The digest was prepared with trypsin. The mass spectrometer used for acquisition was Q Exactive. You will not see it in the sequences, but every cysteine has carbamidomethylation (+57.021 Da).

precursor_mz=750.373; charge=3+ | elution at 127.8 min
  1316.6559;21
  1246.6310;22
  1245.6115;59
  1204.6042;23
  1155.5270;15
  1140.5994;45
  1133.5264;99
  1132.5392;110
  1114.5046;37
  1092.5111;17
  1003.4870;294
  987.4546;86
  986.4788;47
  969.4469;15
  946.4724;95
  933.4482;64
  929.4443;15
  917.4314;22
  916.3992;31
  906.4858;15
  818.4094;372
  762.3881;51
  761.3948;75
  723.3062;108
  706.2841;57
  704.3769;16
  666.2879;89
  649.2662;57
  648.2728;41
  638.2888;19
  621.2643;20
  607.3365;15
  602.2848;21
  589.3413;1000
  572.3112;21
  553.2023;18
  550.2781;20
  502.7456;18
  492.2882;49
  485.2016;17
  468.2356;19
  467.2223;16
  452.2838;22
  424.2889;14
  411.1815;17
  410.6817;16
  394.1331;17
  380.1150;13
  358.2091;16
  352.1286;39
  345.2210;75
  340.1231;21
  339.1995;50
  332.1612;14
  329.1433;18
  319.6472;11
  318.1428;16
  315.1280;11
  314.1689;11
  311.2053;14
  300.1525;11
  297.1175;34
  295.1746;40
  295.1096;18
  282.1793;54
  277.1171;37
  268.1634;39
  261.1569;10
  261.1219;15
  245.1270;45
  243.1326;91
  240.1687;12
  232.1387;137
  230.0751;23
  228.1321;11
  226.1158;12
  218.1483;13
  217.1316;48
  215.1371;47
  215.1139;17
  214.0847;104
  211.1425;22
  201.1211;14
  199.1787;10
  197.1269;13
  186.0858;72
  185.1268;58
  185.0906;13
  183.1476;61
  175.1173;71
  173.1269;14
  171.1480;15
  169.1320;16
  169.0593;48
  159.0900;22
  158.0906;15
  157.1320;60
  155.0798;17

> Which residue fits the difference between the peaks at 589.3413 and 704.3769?
Peak-to-peak difference 115.0356; matches aspartate (D), residue mass 115.0269.

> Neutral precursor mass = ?
Taking the proton mass 1.00728 off the m/z and then multiplying by 3 gives 2248.097 Da.

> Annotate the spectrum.
- 175.1173: y1+
- 232.1387: y2+
- 345.2210: y3+
- 492.2882: y4+
- 589.3413: y5+
- 295.1746: y5++
- 704.3769: y6+
- 761.3948: y7+
- 818.4094: y8+
- 946.4724: y9+
- 1003.4870: y10+
- 1132.5392: y11+
- 1245.6115: y12+
- 1316.6559: y13+
- 352.1286: b3+
- 553.2023: b5+
- 666.2879: b6+
- 723.3062: b7+
- 933.4482: b9+
- 158.0906: y1-NH3+
- 215.1139: y2-NH3+
- 572.3112: y5-NH3+
- 929.4443: y9-NH3+
- 1114.5046: y11-H2O+
- 602.2848: b6-CH4SO+
- 648.2728: b6-H2O+
- 649.2662: b6-NH3+
- 706.2841: b7-NH3+
- 986.4788: b10-H2O+
- 987.4546: b10-NH3+
- 638.2888: a6+
- 155.0798: int. GP
- 157.1320: int. LA-CO
- 183.1476: int. PL-CO
- 185.1268: int. LA
- 186.0858: int. GQ
- 211.1425: int. PL
- 215.1371: int. LE-CO
- 217.1316: int. PF-CO
- 228.1321: int. NI
- 230.0751: int. GGD
- 243.1326: int. LE
- 245.1270: int. PF
- 261.1569: int. FL
- 268.1634: int. IGP
- 282.1793: int. PLA
- 297.1175: int. EGQ-H2O
- 300.1525: int. LEG
- 314.1689: int. ALE
- 315.1280: int. EGQ
- 339.1995: int. GPLA
- 358.2091: int. PFL

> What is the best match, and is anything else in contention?
1. FGM[Oxidation]SNIGPLALEGQGGDPFLGR [0.99]

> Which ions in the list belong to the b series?
b3, b5, b6, b7 and b9.

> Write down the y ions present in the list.
y1, y2, y3, y4, y5, y6, y7, y8, y9, y10, y11, y12 and y13.

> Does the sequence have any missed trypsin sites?
None.

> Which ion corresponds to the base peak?
m/z 589.3413 = y5+; the last 5 residues (PFLGR), charge 1+.